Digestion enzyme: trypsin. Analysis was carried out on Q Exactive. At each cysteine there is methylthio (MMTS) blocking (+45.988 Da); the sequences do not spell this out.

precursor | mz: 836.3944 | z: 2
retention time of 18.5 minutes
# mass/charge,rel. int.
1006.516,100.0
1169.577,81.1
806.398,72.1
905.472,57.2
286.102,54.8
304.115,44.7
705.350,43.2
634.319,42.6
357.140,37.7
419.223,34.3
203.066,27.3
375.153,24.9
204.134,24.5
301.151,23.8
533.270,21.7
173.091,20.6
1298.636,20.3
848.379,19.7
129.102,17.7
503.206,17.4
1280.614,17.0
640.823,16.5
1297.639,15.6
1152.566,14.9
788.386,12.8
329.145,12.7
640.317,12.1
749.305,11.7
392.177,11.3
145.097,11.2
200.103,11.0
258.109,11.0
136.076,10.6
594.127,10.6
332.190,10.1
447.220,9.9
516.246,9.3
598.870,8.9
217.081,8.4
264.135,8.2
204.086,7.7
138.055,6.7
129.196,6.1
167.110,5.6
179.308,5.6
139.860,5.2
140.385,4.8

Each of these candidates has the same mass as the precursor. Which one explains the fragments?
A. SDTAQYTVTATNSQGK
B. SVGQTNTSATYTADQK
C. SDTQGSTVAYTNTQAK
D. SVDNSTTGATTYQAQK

SDTAQYTVTATNSQGK, labeled A.

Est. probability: 0.99
Fragment annotation: 1006.516: y10, 1169.577: y11, 806.398: y8, 905.472: y9, 286.102: b3-18, 304.115: b3, 705.350: y7, 634.319: y6, 357.140: b4-18, 419.223: y4, 203.066: b2, 375.153: b4, 204.134: y2, 301.151: int(TAQ), 533.270: y5, 173.091: int(TA), 1298.636: y12 iso1, 848.379: b8-18, 129.102: y1-18, 503.206: b5, 1280.614: y12-17, 640.823: y12-18(2+) iso1, 1297.639: y12, 1152.566: y11-17, 788.386: y8-18, 640.317: y12-18(2+), 749.305: b7-18, 145.097: int(TA-28), 200.103: int(AQ), 136.076: immonium Y, 332.190: y3, 516.246: y5-17, 217.081: int(DT)